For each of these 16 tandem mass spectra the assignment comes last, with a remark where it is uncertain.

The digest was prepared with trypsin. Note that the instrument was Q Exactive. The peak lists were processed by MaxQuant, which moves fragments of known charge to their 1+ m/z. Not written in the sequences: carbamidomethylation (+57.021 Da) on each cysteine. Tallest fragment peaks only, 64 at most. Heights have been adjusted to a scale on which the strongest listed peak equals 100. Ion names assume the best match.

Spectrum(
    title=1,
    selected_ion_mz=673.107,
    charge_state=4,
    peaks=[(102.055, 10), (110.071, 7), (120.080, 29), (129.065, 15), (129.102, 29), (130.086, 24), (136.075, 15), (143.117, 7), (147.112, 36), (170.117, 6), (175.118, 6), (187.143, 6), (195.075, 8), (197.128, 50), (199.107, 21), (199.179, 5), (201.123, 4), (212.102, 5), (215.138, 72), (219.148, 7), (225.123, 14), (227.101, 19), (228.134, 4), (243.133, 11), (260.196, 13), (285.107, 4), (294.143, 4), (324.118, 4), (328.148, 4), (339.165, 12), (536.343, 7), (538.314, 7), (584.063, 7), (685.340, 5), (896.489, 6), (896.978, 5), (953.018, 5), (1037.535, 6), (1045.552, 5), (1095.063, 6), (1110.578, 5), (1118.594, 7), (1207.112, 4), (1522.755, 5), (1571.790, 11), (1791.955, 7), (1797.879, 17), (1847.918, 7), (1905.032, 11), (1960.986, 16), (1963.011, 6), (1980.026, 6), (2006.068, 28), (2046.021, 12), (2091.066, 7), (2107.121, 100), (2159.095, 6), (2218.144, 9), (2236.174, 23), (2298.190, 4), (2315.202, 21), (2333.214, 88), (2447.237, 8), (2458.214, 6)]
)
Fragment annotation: no ion series assigned
Top hit: unassigned

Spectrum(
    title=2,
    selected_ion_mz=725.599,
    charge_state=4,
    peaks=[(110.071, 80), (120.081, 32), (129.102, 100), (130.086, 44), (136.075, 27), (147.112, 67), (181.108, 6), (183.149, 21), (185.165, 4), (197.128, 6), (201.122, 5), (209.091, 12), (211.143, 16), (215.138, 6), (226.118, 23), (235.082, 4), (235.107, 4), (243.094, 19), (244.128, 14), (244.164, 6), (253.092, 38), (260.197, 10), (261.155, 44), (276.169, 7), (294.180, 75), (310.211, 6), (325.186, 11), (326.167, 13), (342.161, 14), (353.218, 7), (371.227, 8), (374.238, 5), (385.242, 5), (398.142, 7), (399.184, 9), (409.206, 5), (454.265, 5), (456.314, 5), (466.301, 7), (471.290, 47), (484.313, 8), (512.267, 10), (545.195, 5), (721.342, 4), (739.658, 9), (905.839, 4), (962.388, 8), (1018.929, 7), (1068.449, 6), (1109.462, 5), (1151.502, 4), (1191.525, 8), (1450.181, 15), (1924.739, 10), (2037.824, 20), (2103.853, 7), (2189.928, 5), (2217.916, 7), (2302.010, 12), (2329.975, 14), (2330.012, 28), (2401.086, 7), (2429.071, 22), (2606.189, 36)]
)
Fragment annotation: no ion series assigned
Top hit: not identified

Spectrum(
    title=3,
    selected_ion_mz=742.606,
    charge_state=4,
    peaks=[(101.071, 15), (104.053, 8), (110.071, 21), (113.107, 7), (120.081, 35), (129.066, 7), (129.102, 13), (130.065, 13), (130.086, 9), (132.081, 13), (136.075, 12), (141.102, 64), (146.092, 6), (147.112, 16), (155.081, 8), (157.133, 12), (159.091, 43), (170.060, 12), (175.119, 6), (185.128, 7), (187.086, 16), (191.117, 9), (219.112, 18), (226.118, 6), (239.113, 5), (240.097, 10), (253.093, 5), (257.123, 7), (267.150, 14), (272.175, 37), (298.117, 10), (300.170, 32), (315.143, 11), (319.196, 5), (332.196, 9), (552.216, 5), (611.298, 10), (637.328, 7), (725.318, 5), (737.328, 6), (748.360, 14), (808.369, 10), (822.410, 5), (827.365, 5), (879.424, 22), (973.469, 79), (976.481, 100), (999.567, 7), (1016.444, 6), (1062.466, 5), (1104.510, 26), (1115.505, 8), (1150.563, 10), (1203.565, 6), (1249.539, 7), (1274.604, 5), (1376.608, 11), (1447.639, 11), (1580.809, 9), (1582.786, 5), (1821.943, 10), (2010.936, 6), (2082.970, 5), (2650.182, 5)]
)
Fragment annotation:
* 147.112 = y1 +K
* 319.196 = y3 +TA
* 611.298 = y5 +YE
* 748.360 = y6 +H
* 973.469 = y8 +PQ
* 1104.510 = y9 +M
* 1203.565 = y10 +V
* 1274.604 = y11 +A
* 2010.936 = y17
* 300.170 = b2 +IW
* 129.102 = y1-H2O
* 130.086 = y1-NH3
* 2650.182 = y23-H2O
* 272.175 = a2
* 315.143 = WAG internal
* 101.071 = imm Q
* 104.053 = imm M
* 110.071 = imm H
* 136.075 = imm Y
* 159.091 = imm W
Top hit: IWQQGSWAGLHDWQAVMPQHYETAK, probability 0.90

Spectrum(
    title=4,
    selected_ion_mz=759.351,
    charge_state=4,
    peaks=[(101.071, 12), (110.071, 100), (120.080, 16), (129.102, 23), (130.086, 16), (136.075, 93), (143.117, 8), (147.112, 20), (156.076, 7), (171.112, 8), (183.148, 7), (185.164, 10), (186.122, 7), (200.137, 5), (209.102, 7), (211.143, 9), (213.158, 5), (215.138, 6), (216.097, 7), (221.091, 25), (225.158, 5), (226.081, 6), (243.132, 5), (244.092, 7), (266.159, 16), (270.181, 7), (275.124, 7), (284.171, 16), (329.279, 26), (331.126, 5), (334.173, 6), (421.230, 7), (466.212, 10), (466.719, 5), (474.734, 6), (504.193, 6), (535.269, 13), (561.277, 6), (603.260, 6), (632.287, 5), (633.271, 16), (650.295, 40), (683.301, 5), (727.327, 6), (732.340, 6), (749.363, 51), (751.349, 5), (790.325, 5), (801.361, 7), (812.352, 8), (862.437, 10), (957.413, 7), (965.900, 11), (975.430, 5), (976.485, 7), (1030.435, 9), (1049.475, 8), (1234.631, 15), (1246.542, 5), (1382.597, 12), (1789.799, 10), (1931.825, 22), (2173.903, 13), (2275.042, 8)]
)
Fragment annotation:
* 147.112 = y1 +K
* 284.171 = y2 +H
* 421.230 = y3 +H
* 535.269 = y4 +N
* 650.295 = y5 +D
* 749.363 = y6 +V
* 862.437 = y7 +L
* 976.485 = y8 +N
* 1789.799 = y15
* 221.091 = b2 +YG
* 334.173 = b3 +I
* 1382.597 = b12
* 727.327 = b13^2+ +A
* 965.900 = b17^2+
* 129.102 = y1-H2O
* 130.086 = y1-NH3
* 266.159 = y2-H2O
* 632.287 = y5-H2O
* 633.271 = y5-NH3
* 732.340 = y6-NH3
* 683.301 = b12-NH3^2+
* 957.413 = b17-NH3^2+
* 143.117 = GI-CO internal
* 171.112 = GI internal
* 185.164 = LV-CO internal
* 209.102 = HA internal
* 213.158 = LV internal
* 215.138 = TI internal
* 216.097 = TN internal
* 226.081 = EN-H2O internal
* 243.132 = IE internal
* 244.092 = EN internal
* 275.124 = HH internal
* 504.193 = DNHH internal
* 101.071 = imm Q
* 110.071 = imm H
* 120.080 = imm F
* 136.075 = imm Y
Top hit: YGIENGHMETIHAFTNDQNLVDNHHK, probability 0.90

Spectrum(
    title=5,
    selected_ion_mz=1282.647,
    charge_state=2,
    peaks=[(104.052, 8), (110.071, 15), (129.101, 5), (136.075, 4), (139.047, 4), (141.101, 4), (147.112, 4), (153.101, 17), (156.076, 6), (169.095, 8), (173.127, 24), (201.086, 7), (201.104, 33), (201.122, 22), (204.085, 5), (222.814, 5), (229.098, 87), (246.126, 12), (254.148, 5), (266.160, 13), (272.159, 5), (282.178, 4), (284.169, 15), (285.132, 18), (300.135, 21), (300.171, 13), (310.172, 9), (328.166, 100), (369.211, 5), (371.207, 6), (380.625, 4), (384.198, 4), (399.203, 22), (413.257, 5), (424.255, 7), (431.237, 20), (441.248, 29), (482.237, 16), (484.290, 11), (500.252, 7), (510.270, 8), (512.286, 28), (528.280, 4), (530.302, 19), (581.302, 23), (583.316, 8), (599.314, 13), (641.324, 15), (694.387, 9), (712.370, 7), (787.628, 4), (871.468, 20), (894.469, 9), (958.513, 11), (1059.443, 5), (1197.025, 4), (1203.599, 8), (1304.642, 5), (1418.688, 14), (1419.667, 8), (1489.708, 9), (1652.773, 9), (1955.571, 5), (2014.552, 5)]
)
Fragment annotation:
* 147.112 = y1 +K
* 284.169 = y2 +H
* 431.237 = y3 +F
* 530.302 = y4 +V
* 871.468 = y7 +PMI
* 958.513 = y8 +S
* 1203.599 = y11 +SSA
* 1304.642 = y12 +T
* 1418.688 = y13 +N
* 1489.708 = y14 +A
* 1652.773 = y15 +Y
* 201.122 = b2 +SI
* 272.159 = b3 +A
* 369.211 = b4 +P
* 500.252 = b5 +M
* 599.314 = b6 +V
* 129.101 = y1-H2O
* 266.160 = y2-H2O
* 254.148 = b3-H2O
* 482.237 = b5-H2O
* 581.302 = b6-H2O
* 694.387 = b7-H2O
* 894.469 = b9-H2O
* 173.127 = a2
* 282.178 = IAP internal
* 300.135 = APM internal
* 328.166 = PMV internal
* 384.198 = VFH internal
* 399.203 = APMV internal
* 441.248 = PMVL internal
* 512.286 = PMVLA internal
* 641.324 = PMVLAE internal
* 104.052 = imm M
* 110.071 = imm H
* 136.075 = imm Y
Top hit: SIAPMVLAEYANTSSASPMIVFHK, probability 0.99

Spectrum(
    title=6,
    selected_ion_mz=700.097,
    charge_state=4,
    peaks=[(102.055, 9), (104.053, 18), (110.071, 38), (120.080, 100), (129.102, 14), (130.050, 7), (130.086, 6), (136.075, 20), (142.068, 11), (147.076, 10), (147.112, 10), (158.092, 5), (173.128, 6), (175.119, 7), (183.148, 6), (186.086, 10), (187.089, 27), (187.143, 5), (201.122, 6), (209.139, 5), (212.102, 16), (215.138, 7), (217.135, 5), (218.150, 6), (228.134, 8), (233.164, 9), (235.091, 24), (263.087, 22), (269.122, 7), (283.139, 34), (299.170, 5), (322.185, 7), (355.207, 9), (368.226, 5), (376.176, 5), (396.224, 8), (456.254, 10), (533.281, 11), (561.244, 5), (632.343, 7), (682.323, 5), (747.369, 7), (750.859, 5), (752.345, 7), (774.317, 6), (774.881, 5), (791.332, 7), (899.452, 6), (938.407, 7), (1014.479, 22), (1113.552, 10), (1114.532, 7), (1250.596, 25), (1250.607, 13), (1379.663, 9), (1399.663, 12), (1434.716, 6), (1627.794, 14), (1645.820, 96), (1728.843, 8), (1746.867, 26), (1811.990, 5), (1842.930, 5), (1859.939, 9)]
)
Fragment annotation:
* 147.112 = y1 +K
* 218.150 = y2 +A
* 355.207 = y3 +H
* 456.254 = y4 +T
* 899.452 = y8
* 1014.479 = y9 +D
* 1113.552 = y10 +V
* 1250.607 = y11 +H
* 1434.716 = y13 +AI
* 774.881 = y14^2+ +N
* 1645.820 = y15 +P
* 1746.867 = y16 +T
* 1859.939 = y17 +L
* 263.087 = b2 +MM
* 561.244 = b5 +LNA
* 791.332 = b7 +TE
* 938.407 = b8 +F
* 129.102 = y1-H2O
* 130.086 = y1-NH3
* 201.122 = y2-NH3
* 1728.843 = y16-H2O
* 1842.930 = y17-NH3
* 774.317 = b7-NH3
* 235.091 = a2
* 158.092 = NA-CO internal
* 186.086 = NA internal
* 187.143 = LT-CO internal
* 212.102 = PN internal
* 215.138 = LT internal
* 228.134 = LN internal
* 283.139 = PNA internal
* 299.170 = LNA internal
* 322.185 = AIH internal
* 396.224 = PNAI internal
* 533.281 = PNAIH internal
* 632.343 = PNAIHV internal
* 102.055 = imm E
* 104.053 = imm M
* 110.071 = imm H
* 120.080 = imm F
Top hit: MMLNATEFLTPNAIHVDTVNETHAK, probability 0.99

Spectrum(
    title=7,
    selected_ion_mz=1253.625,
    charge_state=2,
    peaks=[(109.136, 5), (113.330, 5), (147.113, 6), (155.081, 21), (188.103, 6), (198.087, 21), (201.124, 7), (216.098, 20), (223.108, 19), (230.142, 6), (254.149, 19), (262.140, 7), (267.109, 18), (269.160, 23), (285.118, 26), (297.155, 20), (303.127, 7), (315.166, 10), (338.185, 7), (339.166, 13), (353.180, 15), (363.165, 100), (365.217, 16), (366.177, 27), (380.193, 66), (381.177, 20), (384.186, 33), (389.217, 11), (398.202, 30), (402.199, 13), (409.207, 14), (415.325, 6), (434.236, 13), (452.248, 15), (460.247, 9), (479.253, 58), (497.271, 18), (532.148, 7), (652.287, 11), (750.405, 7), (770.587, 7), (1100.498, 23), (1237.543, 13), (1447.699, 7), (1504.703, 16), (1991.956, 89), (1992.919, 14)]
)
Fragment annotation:
* 147.113 = y1 +K
* 262.140 = y2 +D
* 409.207 = y3 +F
* 652.287 = y6 +GDA
* 1100.498 = y10
* 1237.543 = y11 +H
* 1447.699 = y13 +PI
* 1504.703 = y14 +G
* 1991.956 = y19
* 216.098 = b3 +GGT
* 315.166 = b4 +V
* 402.199 = b5 +S
* 198.087 = b3-H2O
* 297.155 = b4-H2O
* 384.186 = b5-H2O
* 497.271 = b6-H2O
* 750.405 = b9-H2O
* 188.103 = a3
* 254.149 = PGV internal
Top hit: GGTVSIPGVYAGPIHGFLMGDAFDK, probability 0.99

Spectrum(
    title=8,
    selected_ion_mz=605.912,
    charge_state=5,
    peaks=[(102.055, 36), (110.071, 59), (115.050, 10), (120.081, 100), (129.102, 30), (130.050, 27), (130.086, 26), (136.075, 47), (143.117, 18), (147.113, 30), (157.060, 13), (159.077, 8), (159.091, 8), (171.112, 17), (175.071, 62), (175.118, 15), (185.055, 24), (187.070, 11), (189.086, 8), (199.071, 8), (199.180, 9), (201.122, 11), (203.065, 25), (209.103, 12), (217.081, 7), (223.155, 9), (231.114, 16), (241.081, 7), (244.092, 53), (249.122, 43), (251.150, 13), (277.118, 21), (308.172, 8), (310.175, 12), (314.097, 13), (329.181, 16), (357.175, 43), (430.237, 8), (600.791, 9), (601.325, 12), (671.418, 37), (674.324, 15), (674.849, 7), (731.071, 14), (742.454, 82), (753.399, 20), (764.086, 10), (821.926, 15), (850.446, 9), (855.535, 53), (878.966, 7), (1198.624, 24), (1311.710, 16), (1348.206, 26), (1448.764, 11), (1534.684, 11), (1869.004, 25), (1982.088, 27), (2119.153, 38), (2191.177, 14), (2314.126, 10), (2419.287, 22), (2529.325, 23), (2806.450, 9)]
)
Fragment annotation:
* 147.113 = y1 +K
* 310.175 = y2 +Y
* 1198.624 = y10
* 1311.710 = y11 +L
* 1448.764 = y12 +H
* 753.399 = y13^2+ +G
* 821.926 = y14^2+ +H
* 1869.004 = y16 +LI
* 1982.088 = y17 +L
* 2119.153 = y18 +H
* 203.065 = b2 +DS
* 129.102 = y1-H2O
* 130.086 = y1-NH3
* 2529.325 = y22-H2O
* 2806.450 = y24-NH3
* 185.055 = b2-H2O
* 314.097 = b3-H2O
* 2314.126 = b20-H2O
* 175.071 = a2
* 143.117 = VA-CO internal
* 171.112 = VA internal
* 189.086 = SE-CO internal
* 199.071 = SE-H2O internal
* 209.103 = AH internal
* 217.081 = SE internal
* 223.155 = HL-CO internal
* 249.122 = EF-CO internal
* 251.150 = HL internal
* 277.118 = EF internal
* 308.172 = VAH internal
* 102.055 = imm E
* 110.071 = imm H
* 120.081 = imm F
* 136.075 = imm Y
Top hit: DSEFEEVAHLLIHGHLPNRHELAAYK, probability 0.90

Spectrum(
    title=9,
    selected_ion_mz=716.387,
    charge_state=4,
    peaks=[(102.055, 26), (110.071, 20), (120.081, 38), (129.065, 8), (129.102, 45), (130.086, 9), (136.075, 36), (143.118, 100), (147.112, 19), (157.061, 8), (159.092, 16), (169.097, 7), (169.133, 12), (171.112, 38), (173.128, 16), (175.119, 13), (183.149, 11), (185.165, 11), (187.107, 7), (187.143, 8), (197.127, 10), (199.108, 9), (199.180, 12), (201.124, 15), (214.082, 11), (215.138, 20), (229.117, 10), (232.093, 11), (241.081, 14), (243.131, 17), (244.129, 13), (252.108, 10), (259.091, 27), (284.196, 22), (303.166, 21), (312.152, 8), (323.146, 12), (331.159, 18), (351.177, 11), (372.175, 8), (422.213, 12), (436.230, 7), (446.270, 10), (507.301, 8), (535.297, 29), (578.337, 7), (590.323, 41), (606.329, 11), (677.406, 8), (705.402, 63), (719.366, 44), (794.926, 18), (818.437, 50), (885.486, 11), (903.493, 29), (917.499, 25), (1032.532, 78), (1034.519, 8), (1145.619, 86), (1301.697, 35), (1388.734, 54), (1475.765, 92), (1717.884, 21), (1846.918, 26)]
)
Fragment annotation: no ion series assigned
Top hit: unknown

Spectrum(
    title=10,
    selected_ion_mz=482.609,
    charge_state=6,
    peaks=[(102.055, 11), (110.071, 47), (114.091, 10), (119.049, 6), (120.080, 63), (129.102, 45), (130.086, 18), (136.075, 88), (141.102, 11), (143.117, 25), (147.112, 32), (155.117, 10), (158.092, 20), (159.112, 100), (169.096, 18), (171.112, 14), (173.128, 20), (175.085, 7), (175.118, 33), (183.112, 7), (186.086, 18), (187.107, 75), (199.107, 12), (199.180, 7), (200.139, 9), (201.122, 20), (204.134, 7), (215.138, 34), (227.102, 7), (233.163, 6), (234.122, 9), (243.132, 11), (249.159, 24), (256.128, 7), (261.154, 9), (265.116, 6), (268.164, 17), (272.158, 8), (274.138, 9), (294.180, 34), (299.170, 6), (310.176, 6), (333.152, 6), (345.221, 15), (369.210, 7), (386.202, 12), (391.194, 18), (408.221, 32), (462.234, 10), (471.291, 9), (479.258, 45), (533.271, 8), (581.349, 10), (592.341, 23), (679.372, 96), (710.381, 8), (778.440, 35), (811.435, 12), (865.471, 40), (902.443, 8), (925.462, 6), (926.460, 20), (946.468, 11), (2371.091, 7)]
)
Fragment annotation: no ion series assigned
Top hit: not identified

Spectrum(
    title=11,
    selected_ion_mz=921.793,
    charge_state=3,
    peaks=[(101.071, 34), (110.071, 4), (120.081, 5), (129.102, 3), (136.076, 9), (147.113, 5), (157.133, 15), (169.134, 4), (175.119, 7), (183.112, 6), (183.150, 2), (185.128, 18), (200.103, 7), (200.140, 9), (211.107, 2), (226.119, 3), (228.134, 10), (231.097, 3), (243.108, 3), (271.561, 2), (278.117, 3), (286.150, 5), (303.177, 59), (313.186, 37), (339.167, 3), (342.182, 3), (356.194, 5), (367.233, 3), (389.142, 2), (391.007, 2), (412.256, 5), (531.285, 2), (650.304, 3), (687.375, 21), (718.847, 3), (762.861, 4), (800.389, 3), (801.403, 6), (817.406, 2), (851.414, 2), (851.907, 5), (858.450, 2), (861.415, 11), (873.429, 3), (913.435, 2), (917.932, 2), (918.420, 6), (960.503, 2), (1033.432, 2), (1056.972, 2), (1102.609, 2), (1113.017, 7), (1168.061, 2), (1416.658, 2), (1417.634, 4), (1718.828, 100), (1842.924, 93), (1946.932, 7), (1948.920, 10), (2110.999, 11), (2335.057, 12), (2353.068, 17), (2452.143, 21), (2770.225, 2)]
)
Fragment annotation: no ion series assigned
Top hit: no confident match

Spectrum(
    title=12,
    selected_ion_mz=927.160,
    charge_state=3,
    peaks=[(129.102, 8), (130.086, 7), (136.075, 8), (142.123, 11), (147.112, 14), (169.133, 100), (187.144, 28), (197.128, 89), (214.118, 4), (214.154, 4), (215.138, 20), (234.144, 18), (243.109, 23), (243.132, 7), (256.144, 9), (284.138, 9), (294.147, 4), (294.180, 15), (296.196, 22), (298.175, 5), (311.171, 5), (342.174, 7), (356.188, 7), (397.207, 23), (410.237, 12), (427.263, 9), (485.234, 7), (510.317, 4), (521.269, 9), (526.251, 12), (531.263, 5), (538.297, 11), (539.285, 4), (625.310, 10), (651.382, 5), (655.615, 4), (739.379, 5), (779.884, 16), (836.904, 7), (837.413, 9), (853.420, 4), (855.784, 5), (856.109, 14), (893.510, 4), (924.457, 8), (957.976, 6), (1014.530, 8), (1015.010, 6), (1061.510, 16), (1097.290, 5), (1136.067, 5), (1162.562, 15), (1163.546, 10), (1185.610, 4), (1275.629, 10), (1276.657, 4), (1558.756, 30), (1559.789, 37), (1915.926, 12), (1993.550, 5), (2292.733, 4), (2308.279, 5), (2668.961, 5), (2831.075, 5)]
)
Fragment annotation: no ion series assigned
Top hit: unidentified

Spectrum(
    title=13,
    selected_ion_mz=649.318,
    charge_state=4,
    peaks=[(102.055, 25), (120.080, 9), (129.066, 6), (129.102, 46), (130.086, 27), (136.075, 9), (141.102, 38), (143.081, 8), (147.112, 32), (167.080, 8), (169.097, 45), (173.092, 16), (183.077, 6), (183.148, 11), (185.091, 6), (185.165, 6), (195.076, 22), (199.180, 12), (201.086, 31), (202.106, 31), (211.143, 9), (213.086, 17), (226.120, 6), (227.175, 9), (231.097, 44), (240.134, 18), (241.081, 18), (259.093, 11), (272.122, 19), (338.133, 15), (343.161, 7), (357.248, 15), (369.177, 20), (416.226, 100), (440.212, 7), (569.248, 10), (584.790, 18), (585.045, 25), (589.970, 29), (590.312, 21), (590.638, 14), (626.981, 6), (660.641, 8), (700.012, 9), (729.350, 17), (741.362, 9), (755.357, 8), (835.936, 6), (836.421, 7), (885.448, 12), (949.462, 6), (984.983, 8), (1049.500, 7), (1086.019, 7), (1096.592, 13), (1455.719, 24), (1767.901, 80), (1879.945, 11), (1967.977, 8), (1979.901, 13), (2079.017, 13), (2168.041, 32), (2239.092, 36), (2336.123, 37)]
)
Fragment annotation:
* 147.112 = y1 +K
* 984.983 = y18^2+
* 2168.041 = y21 +AGA
* 2239.092 = y22 +A
* 129.102 = y1-H2O
* 130.086 = y1-NH3
* 120.080 = imm F
Top hit: INGAAAGAGM(+15.99)NIALACDFRVASDNAK, probability 0.30 / VSTVVGSHEVQDM(+15.99)FRDIGTNSTAK, probability 0.20
Different peptides fit this precursor.

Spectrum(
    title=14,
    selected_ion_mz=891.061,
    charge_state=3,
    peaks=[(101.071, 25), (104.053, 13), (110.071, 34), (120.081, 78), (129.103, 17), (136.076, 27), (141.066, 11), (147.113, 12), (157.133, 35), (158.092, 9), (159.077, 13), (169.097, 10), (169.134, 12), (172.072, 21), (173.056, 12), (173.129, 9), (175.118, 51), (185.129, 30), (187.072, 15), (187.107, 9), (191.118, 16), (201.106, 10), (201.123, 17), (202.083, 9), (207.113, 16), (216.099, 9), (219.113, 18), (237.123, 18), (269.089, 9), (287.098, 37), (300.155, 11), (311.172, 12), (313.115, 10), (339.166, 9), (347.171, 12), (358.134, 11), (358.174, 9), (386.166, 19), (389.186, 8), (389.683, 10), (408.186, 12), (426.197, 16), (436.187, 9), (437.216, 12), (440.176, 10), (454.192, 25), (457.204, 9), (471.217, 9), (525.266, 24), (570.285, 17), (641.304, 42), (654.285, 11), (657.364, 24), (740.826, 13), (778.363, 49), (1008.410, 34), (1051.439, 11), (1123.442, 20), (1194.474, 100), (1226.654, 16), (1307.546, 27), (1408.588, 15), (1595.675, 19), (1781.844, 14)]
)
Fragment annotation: no ion series assigned
Top hit: none found

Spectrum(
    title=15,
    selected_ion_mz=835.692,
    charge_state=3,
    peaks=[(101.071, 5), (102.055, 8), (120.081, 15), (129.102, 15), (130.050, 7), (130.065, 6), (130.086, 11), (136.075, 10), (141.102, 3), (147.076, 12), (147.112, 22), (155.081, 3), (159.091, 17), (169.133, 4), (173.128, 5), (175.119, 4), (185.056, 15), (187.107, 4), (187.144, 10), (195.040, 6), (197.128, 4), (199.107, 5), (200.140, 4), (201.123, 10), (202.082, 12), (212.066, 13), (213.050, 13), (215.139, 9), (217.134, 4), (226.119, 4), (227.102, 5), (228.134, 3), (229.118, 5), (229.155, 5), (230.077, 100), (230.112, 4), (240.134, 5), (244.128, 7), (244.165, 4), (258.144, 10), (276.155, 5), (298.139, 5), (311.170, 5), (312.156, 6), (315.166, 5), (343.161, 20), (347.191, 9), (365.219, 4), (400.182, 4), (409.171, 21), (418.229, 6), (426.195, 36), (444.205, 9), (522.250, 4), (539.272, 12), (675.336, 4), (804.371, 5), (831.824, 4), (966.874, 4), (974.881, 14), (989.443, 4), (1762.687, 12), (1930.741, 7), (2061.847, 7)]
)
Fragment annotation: no ion series assigned
Top hit: none found

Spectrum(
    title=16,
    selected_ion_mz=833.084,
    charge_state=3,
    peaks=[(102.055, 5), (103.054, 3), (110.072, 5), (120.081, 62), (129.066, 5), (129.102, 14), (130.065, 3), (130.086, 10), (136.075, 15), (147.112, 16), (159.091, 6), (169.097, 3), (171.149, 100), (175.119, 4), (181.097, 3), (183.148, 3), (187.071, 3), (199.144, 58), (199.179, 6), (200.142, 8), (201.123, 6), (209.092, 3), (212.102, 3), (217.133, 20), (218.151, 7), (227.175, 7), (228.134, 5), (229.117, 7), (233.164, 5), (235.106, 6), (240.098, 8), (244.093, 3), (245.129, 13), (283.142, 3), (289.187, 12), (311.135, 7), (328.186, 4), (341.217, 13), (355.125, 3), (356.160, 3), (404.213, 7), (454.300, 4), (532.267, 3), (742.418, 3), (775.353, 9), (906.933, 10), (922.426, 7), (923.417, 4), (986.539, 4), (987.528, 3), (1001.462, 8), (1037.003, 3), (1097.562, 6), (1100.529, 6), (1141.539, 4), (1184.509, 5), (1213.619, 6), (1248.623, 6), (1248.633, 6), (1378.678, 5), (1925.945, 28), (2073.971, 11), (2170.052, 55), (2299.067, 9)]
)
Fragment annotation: no ion series assigned
Top hit: unassigned